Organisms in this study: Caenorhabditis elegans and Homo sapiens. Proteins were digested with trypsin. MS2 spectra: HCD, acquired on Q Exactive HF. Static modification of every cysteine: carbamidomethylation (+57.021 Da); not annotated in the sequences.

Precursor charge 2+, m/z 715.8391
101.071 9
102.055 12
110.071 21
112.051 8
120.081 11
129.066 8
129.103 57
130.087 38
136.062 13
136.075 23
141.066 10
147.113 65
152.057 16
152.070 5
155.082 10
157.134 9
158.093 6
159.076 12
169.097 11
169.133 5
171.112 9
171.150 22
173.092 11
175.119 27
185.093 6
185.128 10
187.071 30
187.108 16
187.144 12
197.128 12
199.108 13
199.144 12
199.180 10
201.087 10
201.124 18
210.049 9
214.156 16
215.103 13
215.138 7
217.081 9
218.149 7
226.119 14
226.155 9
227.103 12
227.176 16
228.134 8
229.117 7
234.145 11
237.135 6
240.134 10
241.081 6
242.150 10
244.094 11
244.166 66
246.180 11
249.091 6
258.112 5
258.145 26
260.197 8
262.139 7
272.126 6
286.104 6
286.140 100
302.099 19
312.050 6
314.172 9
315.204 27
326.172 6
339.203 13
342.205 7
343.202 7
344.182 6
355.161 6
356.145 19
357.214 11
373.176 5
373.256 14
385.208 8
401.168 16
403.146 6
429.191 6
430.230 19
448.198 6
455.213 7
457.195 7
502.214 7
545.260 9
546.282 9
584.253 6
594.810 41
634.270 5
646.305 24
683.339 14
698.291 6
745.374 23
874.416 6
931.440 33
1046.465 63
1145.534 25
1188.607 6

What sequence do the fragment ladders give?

Precursor: m/z 715.8391; charge: 2+; neutral mass: 1429.664 Da.

y fragments, read from the C-terminus, starting with one water and one proton (19.018):
y1 147.113: +128.095 = K
y2 244.166: +97.053 = P
y3 315.204: +71.038 = A
y4 430.230: +115.026 = D
y5 545.260: +115.030 = D
y6 646.305: +101.045 = T
y7 745.374: +99.069 = V
y8 874.416: +129.042 = E
y9 931.440: +57.024 = G
y10 1046.465: +115.025 = D
y11 1145.534: +99.069 = V
The gap from the last y ion to the whole peptide (MH+) is 285.14, which corresponds to a gap (could be E + R, or V + W, in either order)

Take a proton (1.007) as the start and read the b series from the N-terminus:
b(n) 187.071: +186.064 = a gap (could be W, or A + D, or E + G, in either order)
b(n) 286.140: +99.069 = V
b(n) 385.208: +99.068 = V

What the steps support is <gap 186.064>VVDGEVTDDAPK; they leave the rest open.

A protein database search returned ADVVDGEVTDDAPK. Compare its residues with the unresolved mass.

186.064 = AD (calculated 186.064)
Peptide mass: 1429.657 Da (calculated).

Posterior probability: 99%
Fragment assignments:
147.113 y1
244.166 y2
315.204 y3
430.230 y4
545.260 y5
646.305 y6
745.374 y7
874.416 y8
931.440 y9
1046.465 y10
1145.534 y11
187.071 b2
286.140 b3
385.208 b4
129.103 y1-H2O
130.087 y1-NH3
226.155 y2-H2O
159.076 a2
258.145 a3
357.214 a4
272.126 VDG internal
302.099 DGE internal
314.172 DVV internal
401.168 VDGE internal
403.146 TDDA internal
102.055 immonium E